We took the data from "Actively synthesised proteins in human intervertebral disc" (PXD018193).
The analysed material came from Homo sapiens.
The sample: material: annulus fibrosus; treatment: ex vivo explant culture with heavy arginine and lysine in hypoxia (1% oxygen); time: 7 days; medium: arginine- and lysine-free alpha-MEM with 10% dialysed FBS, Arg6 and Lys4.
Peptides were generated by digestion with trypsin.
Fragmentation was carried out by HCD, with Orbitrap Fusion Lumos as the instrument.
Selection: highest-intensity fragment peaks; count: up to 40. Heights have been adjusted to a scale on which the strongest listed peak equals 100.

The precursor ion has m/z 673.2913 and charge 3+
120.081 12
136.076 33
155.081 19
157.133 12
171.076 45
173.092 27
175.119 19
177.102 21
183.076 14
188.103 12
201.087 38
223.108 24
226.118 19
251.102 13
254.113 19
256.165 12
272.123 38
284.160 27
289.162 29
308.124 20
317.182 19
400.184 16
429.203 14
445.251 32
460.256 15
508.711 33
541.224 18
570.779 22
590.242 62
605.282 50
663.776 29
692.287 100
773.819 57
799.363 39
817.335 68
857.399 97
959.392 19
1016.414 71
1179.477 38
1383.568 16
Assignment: EAALSYGFYGC(cam)H(cam)C(cam)GVGGR
Match confidence: 90%
Elemental formula: C86H124N26O27S2 | Monoisotopic mass: 2016.8571 Da | Precursor error: -2.5 ppm | Explained intensity: 73% | Backbone bonds with an ion: 14 of 17 | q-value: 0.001 | Protein: Phospholipase A2, membrane associated (PLA2G2A, P14555) | Residues: 36-53 | Neutral mass: 2016.852 Da | Residues the ladder does not order: E1-A2, G14-V15
Marked peaks: 120.081 [F immonium], 136.076 [Y immonium], 173.092 [a_2], 175.119 [y_1], 183.076 [b_2-H2O], 201.087 [b_2], 223.108 [int. SY-CO], 251.102 [int. SY], 254.113 [b_3-H2O], 256.165 [int. AAL], 272.123 [b_3], 289.162 [y_3], 308.124 [int. SYG], 400.184 [y_7++], 445.251 [y_5], 508.711 [y_9++], 590.242 [y_10++], 605.282 [y_6], 663.776 [y_11++], 692.287 [y_12++], 773.819 [y_13++], 799.363 [y_7], 817.335 [y_14++], 959.392 [y_8], 1016.414 [y_9], 1179.477 [y_10], 1383.568 [y_12]